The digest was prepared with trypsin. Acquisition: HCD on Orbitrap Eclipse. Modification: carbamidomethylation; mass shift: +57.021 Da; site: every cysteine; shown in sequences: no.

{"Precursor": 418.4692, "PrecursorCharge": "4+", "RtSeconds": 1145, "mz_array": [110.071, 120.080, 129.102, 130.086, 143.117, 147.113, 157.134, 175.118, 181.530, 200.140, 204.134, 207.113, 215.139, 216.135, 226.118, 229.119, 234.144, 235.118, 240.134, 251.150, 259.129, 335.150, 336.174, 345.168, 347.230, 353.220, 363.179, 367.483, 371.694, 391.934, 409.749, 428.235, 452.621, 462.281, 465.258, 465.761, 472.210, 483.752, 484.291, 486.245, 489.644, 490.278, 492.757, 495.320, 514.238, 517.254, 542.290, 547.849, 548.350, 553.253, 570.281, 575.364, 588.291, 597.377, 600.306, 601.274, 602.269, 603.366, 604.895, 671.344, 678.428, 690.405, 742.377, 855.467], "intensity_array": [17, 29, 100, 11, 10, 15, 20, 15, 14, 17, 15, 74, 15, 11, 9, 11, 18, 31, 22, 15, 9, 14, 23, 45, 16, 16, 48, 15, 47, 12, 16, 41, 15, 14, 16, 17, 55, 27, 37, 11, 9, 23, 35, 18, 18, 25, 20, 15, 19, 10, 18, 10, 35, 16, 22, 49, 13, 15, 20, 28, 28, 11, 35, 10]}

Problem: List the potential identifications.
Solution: HPQPGAVELAAKHCR [secure]

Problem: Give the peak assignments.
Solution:
472.210 y3
363.179 b3
371.694 y6^2
345.168 b3-H2O
428.235 y7^2
588.291 b6
492.757 y8^2
742.377 y6
235.118 b2
671.344 y5
483.752 y8-H2O^2
517.254 b5
336.174 y5^2
600.306 y4
542.290 y9^2
570.281 b6-H2O
110.071 imm H
200.140 int AK
175.118 y1
335.150 y2
229.119 int VE
855.467 y7
259.129 b5^2
226.118 int PQ